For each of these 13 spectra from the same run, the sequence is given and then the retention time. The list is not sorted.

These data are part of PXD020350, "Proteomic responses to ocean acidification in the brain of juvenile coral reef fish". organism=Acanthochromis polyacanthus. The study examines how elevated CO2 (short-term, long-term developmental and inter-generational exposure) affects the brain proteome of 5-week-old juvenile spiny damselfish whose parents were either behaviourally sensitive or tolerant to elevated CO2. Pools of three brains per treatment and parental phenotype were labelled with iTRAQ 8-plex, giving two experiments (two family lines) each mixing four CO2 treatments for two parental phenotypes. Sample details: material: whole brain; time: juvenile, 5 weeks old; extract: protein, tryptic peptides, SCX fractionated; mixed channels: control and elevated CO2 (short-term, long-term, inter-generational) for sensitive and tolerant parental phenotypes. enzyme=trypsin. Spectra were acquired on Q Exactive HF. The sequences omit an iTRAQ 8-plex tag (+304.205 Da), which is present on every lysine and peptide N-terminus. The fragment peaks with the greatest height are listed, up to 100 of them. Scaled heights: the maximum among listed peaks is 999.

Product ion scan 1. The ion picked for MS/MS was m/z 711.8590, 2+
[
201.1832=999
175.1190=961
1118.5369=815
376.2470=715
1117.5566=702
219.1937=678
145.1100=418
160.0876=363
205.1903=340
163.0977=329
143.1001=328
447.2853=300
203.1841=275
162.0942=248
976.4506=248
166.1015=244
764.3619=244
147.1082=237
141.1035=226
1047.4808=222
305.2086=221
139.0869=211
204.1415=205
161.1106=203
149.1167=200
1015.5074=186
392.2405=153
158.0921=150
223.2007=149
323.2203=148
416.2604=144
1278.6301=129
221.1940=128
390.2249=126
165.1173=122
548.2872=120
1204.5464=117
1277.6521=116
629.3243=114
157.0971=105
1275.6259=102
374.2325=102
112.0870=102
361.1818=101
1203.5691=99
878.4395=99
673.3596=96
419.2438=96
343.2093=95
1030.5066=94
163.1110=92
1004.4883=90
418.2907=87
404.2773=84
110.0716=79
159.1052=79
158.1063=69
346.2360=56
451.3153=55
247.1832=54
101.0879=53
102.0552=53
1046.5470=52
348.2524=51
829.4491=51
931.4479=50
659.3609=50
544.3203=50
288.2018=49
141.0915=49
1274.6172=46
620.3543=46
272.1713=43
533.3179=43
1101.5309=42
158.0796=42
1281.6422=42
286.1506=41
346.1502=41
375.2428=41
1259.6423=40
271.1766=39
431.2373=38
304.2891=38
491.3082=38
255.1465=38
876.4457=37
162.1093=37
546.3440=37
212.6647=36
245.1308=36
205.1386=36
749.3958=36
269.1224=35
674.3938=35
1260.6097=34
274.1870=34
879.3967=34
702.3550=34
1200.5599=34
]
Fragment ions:
175.12: y1 +R
288.20: y2 +L
419.24: y3 +M
548.29: y4 +E
764.36: y6 +SE
879.40: y7 +D
976.45: y8 +P
1047.48: y9 +A
376.25: b1 +A
447.29: b2 +A
659.36: b4 +PD
1004.49: b7 +SEE
158.09: y1-NH3
271.18: y2-NH3
348.25: a1
102.06: imm E
112.09: imm R-NH3
Possible sequences:
#1 AAPDSEEMLR (almost certain)
tR = 17.2 min

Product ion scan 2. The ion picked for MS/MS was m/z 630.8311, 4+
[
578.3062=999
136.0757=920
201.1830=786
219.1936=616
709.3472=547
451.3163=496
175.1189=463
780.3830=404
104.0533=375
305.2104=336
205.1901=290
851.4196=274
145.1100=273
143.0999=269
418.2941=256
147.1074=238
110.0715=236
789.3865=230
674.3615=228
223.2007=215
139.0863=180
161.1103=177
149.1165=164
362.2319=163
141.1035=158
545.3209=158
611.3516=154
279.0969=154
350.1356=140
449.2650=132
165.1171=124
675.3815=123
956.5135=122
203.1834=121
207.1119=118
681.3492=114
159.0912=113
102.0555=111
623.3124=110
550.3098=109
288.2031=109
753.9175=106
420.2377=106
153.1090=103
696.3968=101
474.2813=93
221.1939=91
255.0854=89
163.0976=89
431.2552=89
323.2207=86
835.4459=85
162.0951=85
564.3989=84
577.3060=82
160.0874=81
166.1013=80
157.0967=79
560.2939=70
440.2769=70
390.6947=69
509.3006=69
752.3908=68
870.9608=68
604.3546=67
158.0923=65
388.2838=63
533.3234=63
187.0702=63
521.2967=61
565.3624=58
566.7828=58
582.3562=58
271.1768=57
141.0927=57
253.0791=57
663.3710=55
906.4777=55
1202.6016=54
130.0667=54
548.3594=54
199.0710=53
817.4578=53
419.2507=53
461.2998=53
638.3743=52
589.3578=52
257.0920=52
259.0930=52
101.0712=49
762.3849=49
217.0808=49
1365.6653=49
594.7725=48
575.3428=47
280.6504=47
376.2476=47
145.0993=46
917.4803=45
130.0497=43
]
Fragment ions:
175.12: y1 +R
288.20: y2 +L
474.28: y3 +W
545.32: y4 +A
674.36: y5 +E
789.39: y6 +D
611.35: y7^2 +K
696.40: y9^2 +AV
753.92: y10^2 +D
835.45: y11^2 +Y
870.96: y12^2 +A
906.48: y13^2 +A
362.23: b1 +G
449.27: b2 +S
578.31: b3 +E
709.35: b4 +M
780.38: b5 +A
851.42: b6 +A
158.09: y1-NH3
271.18: y2-NH3
431.26: b2-H2O
560.29: b3-H2O
550.31: a3
681.35: a4
752.39: a5
187.07: DA internal
199.07: SE-H2O internal
217.08: SE internal
279.10: YD internal
350.14: AYD internal
102.06: imm E
104.05: imm M
136.08: imm Y
159.09: imm W
305.21: intact tag
Possible sequences:
#1 GSEMAAYDAVKDEAWLR (almost certain)
tR = 29.4 min

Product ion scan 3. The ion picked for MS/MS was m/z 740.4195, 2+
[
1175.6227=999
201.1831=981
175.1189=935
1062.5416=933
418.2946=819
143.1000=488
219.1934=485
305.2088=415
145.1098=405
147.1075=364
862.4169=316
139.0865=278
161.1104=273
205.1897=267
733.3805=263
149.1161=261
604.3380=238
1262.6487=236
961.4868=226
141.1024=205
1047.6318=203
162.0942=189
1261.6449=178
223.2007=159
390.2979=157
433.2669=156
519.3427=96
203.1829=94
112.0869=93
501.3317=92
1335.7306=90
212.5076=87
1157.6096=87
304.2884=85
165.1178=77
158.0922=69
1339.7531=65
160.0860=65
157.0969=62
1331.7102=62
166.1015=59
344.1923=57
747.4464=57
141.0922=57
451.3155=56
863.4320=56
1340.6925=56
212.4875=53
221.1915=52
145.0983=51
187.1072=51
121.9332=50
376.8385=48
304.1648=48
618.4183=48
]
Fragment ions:
175.12: y1 +R
604.34: y6
733.38: y7 +E
862.42: y8 +E
961.49: y9 +V
1062.54: y10 +T
418.29: b1 +L
519.34: b2 +T
618.42: b3 +V
747.45: b4 +E
158.09: y1-NH3
344.19: y3-NH3
501.33: b2-H2O
390.30: a1
112.09: imm R-NH3
305.21: intact tag
Possible sequences:
#1 LTVEEATASVR (almost certain)
tR = 22.2 min

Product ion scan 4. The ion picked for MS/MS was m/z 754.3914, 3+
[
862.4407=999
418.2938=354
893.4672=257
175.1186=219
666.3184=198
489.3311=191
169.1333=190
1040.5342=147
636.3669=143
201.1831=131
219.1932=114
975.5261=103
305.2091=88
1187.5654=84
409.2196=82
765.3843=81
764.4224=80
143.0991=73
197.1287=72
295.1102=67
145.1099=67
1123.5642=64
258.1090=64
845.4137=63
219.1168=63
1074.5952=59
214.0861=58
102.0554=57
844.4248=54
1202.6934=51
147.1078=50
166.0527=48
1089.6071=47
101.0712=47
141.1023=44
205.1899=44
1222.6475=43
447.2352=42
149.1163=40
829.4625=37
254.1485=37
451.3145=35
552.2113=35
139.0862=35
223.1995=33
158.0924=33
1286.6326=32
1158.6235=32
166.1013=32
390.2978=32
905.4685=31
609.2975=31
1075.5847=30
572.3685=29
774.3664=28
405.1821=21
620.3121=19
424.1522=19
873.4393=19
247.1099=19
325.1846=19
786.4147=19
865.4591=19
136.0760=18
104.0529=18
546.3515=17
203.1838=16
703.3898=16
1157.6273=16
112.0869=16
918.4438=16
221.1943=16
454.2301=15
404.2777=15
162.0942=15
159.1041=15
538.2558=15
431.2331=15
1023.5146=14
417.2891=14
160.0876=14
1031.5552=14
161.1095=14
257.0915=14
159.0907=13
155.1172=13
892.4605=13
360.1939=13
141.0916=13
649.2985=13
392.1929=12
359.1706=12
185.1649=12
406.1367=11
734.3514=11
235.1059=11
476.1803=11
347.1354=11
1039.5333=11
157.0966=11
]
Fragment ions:
175.12: y1 +R
409.22: y3 +SF
538.26: y4 +E
609.30: y5 +A
666.32: y6 +G
765.38: y7 +V
862.44: y8 +P
975.53: y9 +L
1074.60: y10 +V
418.29: b1 +L
489.33: b2 +A
636.37: b3 +M(ox)
764.42: b4 +Q
893.47: b5 +E
1040.53: b6 +F
1187.57: b7 +M(ox)
1286.63: b8 +V
158.09: y1-NH3
392.19: y3-NH3
649.30: y6-NH3
844.42: y8-H2O
845.41: y8-NH3
1157.63: y11-CH4SO
572.37: b3-CH4SO
1023.51: b6-NH3
1123.56: b7-CH4SO
1222.65: b8-CH4SO
390.30: a1
157.10: VG internal
169.13: PV-CO internal
197.13: PV internal
219.12: M(ox)V-CO internal
235.11: SF internal
247.11: M(ox)V internal
254.15: PVG internal
258.11: QE internal
295.11: FM(ox) internal
325.18: PVGA internal
347.14: AM(ox)Q internal
360.19: M(ox)VL internal
424.15: EFM(ox) internal
454.23: PVGAE internal
476.18: AM(ox)QE internal
552.21: M(ox)QEF internal
101.07: imm Q
102.06: imm E
104.05: imm M
112.09: imm R-NH3
305.21: intact tag
Possible sequences:
#1 LAM(ox)QEFM(ox)VLPVGAESFR (almost certain)
Looks chimeric with: VSPDMAIFITM(ox)NPGYAGR (3+), giving y6 620.31, b4 703.39, y7 734.35, b6 905.47
tR = 35.0 min

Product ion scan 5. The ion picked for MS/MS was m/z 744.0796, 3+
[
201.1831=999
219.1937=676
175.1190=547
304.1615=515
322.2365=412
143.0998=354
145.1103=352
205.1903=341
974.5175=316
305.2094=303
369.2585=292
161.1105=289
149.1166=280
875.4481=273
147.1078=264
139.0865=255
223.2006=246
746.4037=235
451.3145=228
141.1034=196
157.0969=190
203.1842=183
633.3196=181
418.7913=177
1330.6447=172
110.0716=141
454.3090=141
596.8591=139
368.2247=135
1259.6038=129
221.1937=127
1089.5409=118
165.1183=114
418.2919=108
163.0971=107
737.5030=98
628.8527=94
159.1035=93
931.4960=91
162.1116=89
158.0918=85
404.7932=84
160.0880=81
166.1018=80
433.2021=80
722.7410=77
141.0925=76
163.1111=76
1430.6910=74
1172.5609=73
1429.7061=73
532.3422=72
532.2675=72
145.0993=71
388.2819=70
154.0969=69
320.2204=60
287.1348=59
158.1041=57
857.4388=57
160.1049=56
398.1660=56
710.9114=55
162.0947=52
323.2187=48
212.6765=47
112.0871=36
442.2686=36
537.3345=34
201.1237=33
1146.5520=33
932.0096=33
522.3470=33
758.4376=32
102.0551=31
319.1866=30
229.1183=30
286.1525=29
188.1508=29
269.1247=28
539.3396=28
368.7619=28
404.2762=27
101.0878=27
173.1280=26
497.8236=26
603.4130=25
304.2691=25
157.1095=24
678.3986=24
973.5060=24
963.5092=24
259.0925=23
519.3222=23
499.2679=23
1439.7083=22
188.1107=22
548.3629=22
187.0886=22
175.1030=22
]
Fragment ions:
175.12: y1 +R
304.16: y2 +E
433.20: y3 +E
532.27: y4 +V
633.32: y5 +T
746.40: y6 +L
875.45: y7 +E
974.52: y8 +V
1089.54: y9 +D
737.50: b1 +K
369.26: b1^2
418.79: b2^2 +V
454.31: b3^2 +A
497.82: b4^2 +S
628.85: b6^2 +M(ox)D
678.40: b7^2 +V
157.11: y1-H2O
158.09: y1-NH3
286.15: y2-H2O
287.13: y2-NH3
857.44: y7-H2O
1259.60: y11-CH4SO
1330.64: y12-CH4SO
1429.71: y13-CH4SO
722.74: parent-CH4SO^3
102.06: imm E
112.09: imm R-NH3
305.21: intact tag
Possible sequences:
#1 KVASM(ox)DVELTVEER (almost certain)
tR = 19.8 min

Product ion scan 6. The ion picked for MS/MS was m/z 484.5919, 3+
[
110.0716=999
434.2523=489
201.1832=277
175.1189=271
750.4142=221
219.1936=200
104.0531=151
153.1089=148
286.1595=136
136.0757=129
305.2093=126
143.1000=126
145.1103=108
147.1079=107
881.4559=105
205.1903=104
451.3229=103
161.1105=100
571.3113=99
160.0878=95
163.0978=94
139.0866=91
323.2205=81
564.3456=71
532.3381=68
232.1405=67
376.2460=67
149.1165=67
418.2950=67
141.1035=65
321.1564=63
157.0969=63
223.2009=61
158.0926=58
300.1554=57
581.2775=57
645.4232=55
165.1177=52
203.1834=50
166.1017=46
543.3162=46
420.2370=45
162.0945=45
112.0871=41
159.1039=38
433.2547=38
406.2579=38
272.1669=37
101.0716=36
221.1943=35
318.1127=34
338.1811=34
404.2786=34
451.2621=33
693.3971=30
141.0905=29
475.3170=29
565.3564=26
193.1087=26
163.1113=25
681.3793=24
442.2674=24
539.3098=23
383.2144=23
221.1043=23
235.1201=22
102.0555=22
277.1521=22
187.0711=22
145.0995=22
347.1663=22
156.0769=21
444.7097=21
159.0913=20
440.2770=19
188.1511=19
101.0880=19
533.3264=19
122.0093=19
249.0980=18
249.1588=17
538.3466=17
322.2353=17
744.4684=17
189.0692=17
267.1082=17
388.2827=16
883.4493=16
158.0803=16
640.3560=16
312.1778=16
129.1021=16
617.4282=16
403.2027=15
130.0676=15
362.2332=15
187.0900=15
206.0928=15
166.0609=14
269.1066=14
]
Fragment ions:
175.12: y1 +R
338.18: y2 +Y
451.26: y3 +L
564.35: y4 +I
693.40: y5 +E
750.41: y6 +G
881.46: y7 +M
434.25: b1 +E
571.31: b2 +H
286.16: b2^2
444.71: b5^2 +MGE
158.09: y1-NH3
321.16: y2-NH3
433.25: y3-H2O
277.15: b2-H2O^2
406.26: a1
543.32: a2
187.07: GE internal
189.07: MG internal
269.11: HM internal
300.16: GEI internal
318.11: MGE internal
102.06: imm E
104.05: imm M
110.07: imm H
112.09: imm R-NH3
136.08: imm Y
305.21: intact tag
Possible sequences:
#1 EHMGEILYR (almost certain)
tR = 17.4 min

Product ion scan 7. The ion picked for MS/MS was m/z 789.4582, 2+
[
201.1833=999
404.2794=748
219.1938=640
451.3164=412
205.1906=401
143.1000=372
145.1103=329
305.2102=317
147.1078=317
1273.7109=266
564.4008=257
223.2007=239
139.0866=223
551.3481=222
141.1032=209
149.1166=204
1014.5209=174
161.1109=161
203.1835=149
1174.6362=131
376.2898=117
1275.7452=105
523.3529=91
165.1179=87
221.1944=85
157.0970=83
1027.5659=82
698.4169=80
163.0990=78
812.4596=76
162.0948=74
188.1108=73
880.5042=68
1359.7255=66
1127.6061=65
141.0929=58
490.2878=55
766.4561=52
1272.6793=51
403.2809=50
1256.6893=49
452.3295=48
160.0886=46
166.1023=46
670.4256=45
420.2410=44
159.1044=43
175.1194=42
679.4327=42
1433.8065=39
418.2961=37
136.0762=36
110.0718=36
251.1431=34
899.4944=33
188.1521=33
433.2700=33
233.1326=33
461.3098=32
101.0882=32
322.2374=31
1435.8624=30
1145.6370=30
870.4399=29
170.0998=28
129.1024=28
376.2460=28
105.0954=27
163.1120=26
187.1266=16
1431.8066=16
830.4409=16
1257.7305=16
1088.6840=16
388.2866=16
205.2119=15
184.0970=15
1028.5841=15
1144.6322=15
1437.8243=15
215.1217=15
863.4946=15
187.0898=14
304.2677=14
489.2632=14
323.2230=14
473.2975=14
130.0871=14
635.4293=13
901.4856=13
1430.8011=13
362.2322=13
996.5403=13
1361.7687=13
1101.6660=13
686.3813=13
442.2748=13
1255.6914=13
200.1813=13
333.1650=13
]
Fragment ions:
451.32: y1 +K
564.40: y2 +L
679.43: y3 +D
766.46: y4 +S
880.50: y5 +N
1027.57: y6 +F
1174.64: y7 +F
404.28: b1 +V
551.35: b2 +F
698.42: b3 +F
812.46: b4 +N
899.49: b5 +S
1014.52: b6 +D
1127.61: b7 +L
376.29: a1
523.35: a2
670.43: a3
305.21: intact tag
Possible sequences:
#1 VFFNSDLK (almost certain)
tR = 27.2 min

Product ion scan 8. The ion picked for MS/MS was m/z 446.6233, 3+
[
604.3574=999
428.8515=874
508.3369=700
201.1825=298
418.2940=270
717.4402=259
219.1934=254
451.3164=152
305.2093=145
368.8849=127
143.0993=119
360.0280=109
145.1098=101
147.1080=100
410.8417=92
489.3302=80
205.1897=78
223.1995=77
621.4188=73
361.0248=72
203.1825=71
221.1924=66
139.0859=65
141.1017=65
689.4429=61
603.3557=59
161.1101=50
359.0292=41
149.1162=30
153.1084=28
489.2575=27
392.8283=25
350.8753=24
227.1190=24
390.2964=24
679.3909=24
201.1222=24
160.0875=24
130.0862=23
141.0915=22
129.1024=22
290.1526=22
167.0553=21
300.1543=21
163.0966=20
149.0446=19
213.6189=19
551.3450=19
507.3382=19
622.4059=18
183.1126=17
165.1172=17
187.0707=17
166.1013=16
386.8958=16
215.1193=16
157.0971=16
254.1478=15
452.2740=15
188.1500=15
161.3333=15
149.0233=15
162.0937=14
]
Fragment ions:
451.32: y1 +K
508.34: y2 +G
621.42: y3 +L
418.29: b1 +L
489.33: b2 +A
604.36: b3 +D
717.44: b4 +L
452.27: y6-NH3^2
390.30: a1
689.44: a4
187.07: AD internal
300.15: ADL internal
305.21: intact tag
Possible sequences:
#1 LADLLGK (almost certain)
tR = 31.2 min

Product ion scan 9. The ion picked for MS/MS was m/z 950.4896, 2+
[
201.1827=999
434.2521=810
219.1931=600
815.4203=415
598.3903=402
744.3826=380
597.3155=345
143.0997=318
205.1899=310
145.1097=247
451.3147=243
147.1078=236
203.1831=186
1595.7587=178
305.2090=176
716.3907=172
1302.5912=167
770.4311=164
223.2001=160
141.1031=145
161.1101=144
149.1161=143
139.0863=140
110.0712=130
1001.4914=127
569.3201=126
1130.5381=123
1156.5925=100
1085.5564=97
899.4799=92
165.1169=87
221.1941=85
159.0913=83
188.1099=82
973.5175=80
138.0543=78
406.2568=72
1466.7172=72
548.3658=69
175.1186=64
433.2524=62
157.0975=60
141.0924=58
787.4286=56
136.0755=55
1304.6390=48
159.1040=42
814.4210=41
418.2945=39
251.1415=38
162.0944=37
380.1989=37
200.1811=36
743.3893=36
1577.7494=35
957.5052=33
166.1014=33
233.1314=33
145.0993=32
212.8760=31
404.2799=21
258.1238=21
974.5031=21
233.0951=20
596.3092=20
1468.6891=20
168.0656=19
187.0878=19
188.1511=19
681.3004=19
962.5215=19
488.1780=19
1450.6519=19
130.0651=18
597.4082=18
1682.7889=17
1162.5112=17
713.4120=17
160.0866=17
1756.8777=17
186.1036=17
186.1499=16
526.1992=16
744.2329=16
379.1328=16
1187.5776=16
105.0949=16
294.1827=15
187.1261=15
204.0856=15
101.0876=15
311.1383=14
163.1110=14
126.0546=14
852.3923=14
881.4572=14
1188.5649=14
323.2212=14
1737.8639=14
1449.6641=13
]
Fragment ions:
451.31: y1 +K
598.39: y2 +F
713.41: y3 +D
770.43: y4 +G
899.48: y5 +E
1085.56: y6 +W
1156.59: y7 +A
1466.72: y9 +YF
434.25: b1 +E
597.32: b2 +Y
744.38: b3 +F
815.42: b4 +A
1001.49: b5 +W
1130.54: b6 +E
1187.58: b7 +G
1302.59: b8 +D
1449.66: b9 +F
881.46: y5-H2O
406.26: a1
569.32: a2
716.39: a3
787.43: a4
258.12: AW internal
311.14: YF internal
488.18: WEGD internal
136.08: imm Y
159.09: imm W
305.21: intact tag
Possible sequences:
#1 EYFAWEGDFK (almost certain)
tR = 31.6 min

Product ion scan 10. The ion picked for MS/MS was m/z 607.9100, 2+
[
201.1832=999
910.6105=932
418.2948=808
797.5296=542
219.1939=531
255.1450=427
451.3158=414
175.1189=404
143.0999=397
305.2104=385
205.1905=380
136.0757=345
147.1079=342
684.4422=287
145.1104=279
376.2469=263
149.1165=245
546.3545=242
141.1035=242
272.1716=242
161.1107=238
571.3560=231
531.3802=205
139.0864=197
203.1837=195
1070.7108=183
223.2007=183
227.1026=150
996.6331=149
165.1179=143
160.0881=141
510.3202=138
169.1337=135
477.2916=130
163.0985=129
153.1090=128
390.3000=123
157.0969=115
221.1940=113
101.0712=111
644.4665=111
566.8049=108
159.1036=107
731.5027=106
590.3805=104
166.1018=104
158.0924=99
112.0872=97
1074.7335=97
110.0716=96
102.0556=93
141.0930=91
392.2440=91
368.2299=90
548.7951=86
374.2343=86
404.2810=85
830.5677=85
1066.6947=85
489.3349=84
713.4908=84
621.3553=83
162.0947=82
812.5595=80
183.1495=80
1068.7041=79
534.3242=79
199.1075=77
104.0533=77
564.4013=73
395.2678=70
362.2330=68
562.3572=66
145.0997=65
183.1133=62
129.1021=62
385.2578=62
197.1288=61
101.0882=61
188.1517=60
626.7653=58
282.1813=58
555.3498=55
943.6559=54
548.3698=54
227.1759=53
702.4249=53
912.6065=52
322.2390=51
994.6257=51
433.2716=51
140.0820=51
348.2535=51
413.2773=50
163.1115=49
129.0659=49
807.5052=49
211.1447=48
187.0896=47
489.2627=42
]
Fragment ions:
175.12: y1 +R
272.17: y2 +P
385.26: y3 +L
571.36: y5 +SV
684.44: y6 +L
797.53: y7 +L
418.29: b1 +L
531.38: b2 +L
644.47: b3 +L
731.50: b4 +S
830.57: b5 +V
943.66: b6 +L
158.09: y1-NH3
255.15: y2-NH3
368.23: y3-NH3
713.49: b4-H2O
812.56: b5-H2O
390.30: a1
413.28: LLSV internal
112.09: imm R-NH3
Possible sequences:
#1 LLLSVLPR (almost certain)
tR = 35.5 min

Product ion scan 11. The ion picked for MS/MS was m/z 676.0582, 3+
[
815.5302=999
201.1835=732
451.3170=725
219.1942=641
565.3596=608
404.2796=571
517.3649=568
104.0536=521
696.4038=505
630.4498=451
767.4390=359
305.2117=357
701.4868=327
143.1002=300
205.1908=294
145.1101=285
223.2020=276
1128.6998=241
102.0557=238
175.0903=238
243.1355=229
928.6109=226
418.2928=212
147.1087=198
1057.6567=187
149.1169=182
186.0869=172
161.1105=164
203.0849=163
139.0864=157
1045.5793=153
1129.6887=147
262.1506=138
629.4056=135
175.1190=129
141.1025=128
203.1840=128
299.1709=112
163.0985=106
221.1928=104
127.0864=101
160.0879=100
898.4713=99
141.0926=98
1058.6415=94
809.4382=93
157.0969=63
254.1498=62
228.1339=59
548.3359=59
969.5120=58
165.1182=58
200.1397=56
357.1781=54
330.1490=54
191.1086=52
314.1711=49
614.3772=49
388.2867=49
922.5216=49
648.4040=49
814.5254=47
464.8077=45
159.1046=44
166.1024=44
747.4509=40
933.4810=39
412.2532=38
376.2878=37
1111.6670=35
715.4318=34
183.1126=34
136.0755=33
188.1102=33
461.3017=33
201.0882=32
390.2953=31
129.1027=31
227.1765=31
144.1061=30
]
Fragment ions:
451.32: y1 +K
565.36: y2 +N
696.40: y3 +M
767.44: y4 +A
898.47: y5 +M
969.51: y6 +A
404.28: b1 +V
517.36: b2 +I
630.45: b3 +L
701.49: b4 +A
815.53: b5 +N
928.61: b6 +L
1057.66: b7 +E
1128.70: b8 +A
548.34: y2-NH3
1111.67: b8-NH3
376.29: a1
175.09: AM-CO internal
186.09: AN internal
200.14: NL-CO internal
201.09: EA internal
203.08: AM internal
227.18: IL internal
228.13: NL internal
243.14: LE internal
299.17: LAN internal
314.17: LEA internal
357.18: NLE internal
412.25: ILAN internal
102.06: imm E
104.05: imm M
305.21: intact tag
Possible sequences:
#1 VILANLEAMAMNK (almost certain)
tR = 40.0 min

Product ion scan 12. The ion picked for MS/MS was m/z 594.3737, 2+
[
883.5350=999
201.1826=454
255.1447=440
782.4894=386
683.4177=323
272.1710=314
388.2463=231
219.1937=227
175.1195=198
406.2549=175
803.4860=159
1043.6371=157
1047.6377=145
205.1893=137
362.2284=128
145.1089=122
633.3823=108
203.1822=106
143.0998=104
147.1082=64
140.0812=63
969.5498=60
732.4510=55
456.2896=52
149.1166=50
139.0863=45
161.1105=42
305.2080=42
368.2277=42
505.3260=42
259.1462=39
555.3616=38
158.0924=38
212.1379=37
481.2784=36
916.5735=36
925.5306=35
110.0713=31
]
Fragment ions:
175.12: y1 +R
272.17: y2 +P
456.29: y4 +AL
555.36: y5 +V
683.42: y7 +GA
782.49: y8 +V
406.25: b1 +T
505.33: b2 +V
633.38: b4 +GA
732.45: b5 +V
803.49: b6 +A
916.57: b7 +L
158.09: y1-NH3
255.14: y2-NH3
368.23: y3-NH3
Possible sequences:
#1 TVGAVALPR (almost certain)
tR = 20.1 min

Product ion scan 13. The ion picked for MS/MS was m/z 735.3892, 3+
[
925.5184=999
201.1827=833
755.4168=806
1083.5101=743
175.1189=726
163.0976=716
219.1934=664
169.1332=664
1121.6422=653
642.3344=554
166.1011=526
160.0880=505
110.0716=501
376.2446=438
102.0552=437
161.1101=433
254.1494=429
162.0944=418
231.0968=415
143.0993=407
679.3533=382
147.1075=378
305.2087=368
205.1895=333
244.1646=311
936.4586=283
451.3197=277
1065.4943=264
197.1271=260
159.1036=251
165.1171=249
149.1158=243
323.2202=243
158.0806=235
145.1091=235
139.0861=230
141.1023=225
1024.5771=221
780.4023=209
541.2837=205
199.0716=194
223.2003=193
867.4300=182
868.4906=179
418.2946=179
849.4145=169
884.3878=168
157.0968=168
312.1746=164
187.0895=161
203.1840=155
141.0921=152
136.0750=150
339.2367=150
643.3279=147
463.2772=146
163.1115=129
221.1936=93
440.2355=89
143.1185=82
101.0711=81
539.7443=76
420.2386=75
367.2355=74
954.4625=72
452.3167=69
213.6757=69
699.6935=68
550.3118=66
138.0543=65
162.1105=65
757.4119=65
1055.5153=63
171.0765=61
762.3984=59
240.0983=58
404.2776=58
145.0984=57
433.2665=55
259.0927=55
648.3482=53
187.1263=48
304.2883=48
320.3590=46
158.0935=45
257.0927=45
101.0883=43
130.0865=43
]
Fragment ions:
175.12: y1 +R
312.17: y2 +H
440.24: y3 +Q
541.28: y4 +T
642.33: y5 +T
755.42: y6 +L
868.49: y7 +I
925.52: y8 +G
1024.58: y9 +V
1121.64: y10 +P
376.24: b1 +A
463.28: b2 +S
550.31: b3 +S
679.35: b4 +E
780.40: b5 +T
867.43: b6 +S
954.46: b7 +S
1083.51: b8 +E
158.09: y1-NH3
762.40: b5-H2O
849.41: b6-H2O
936.46: b7-H2O
1065.49: b8-H2O
1055.52: a8
254.15: PVG internal
367.24: PVGI internal
101.07: imm Q
102.06: imm E
110.07: imm H
Possible sequences:
#1 ASSETSSEPVGILTTQHR (almost certain)
tR = 18.5 min